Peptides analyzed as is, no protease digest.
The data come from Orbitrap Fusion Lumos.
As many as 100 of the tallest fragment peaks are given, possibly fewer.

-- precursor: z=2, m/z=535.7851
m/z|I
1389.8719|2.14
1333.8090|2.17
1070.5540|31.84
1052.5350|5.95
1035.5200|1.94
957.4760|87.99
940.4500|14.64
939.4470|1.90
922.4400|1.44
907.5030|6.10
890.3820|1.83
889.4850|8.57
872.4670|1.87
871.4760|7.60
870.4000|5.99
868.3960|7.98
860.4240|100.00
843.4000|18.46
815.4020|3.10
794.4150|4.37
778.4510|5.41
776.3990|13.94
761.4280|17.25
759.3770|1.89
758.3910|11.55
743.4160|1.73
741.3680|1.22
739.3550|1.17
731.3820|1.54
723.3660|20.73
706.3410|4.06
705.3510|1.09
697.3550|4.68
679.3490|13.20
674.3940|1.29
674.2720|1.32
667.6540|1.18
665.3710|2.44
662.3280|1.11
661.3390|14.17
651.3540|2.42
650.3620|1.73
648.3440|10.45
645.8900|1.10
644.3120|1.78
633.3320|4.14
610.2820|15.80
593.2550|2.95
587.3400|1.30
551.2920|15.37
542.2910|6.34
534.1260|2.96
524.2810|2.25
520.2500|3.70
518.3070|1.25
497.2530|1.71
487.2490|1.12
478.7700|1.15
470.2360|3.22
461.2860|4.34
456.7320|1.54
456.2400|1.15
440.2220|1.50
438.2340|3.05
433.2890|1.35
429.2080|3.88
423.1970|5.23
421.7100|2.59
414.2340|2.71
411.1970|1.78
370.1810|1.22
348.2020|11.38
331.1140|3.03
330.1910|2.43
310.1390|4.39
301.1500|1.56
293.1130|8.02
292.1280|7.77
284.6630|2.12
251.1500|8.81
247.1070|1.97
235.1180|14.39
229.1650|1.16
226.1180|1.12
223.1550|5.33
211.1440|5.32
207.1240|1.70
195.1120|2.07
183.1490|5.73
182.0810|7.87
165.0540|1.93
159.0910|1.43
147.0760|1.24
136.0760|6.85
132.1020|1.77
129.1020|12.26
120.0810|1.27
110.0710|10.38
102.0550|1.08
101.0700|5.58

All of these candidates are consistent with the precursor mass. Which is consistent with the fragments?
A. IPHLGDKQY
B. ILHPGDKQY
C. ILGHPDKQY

IPHLGDKQY, option A. b and y ions matched in the spectrum: 14 for A, 10 for B and 8 for C.

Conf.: very strong
Peak annotations: y7 860.4240, y8 957.4760, precursor 1070.5540, y6 723.3660, y7-NH3 843.4000, b7 761.4280, y5 610.2820, y8-NH3 940.4500, internal-PH 235.1180, b3 348.2020, internal-PHLGDK 648.3440, immonium H 110.0710, internal-HL 251.1500, b8 889.4850, y2-NH3 293.1130, y1 182.0810, y2-H2O 292.1280, b8-H2O 871.4760, immonium Y 136.0760, a2 183.1490, immonium Q 101.0700, internal-HL-CO 223.1550, b2 211.1440, internal-HLGD 423.1970, y2 310.1390, b4 461.2860, b6 633.3320, y6-NH3 706.3410, internal-GDKQ 429.2080, internal-PHLGD 520.2500, y8-H2O++ 470.2360, y3 438.2340, y5-NH3 593.2550, internal-LGDK 414.2340, y7-H2O++ 421.7100, b3-H2O 330.1910, b8-NH3 872.4670, b7-H2O 743.4160, internal-PH-CO 207.1240, internal-GDK 301.1500, a4 433.2890, b5 518.3070, y6-H2O 705.3510